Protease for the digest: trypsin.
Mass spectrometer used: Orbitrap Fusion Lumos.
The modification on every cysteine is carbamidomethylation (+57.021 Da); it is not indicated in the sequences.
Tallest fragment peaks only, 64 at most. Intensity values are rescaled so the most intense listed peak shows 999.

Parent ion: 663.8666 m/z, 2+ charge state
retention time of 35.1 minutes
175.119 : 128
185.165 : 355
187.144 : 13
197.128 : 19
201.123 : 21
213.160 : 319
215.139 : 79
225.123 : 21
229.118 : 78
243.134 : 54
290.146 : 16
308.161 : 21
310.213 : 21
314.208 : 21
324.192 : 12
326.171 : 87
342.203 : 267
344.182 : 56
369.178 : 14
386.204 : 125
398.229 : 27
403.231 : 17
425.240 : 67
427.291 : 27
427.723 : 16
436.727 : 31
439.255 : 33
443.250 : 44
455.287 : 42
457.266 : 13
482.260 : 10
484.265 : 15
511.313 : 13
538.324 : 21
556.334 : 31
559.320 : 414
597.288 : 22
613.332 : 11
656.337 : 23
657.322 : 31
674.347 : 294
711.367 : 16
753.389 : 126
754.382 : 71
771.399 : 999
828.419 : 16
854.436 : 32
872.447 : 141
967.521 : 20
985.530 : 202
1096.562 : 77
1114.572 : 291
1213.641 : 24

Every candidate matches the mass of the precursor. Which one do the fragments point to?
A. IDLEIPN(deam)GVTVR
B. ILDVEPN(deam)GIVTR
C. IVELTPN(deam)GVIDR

Answer: C
A count of matched b and y ions gives 5 for A, 4 for B and 16 for C.

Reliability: 0.99
Peak identities: 175.119 is y1, 290.146 is y2, 403.231 is y3, 559.320 is y5, 674.347 is y6, 771.399 is y7, 386.204 is y7^2, 872.447 is y8, 436.727 is y8^2, 985.530 is y9, 1114.572 is y10, 1213.641 is y11, 213.160 is b2, 342.203 is b3, 455.287 is b4, 556.334 is b5, 656.337 is y6-H2O, 657.322 is y6-NH3, 753.389 is y7-H2O, 854.436 is y8-H2O, 427.723 is y8-H2O^2, 967.521 is y9-H2O, 484.265 is y9-H2O^2, 1096.562 is y10-H2O, 324.192 is b3-H2O, 538.324 is b5-H2O, 185.165 is a2, 314.208 is a3, 427.291 is a4, 187.144 is LT-CO internal, 197.128 is LT-H2O internal, 201.123 is VE-CO internal, 215.139 is LT internal, 225.123 is EL-H2O internal, 229.118 is VE internal, 243.134 is EL internal, 326.171 is ELT-H2O internal, 344.182 is ELT internal, 369.178 is PN(deam)GV internal, 443.250 is VELT internal, 482.260 is PN(deam)GVI internal, 597.288 is PN(deam)GVID internal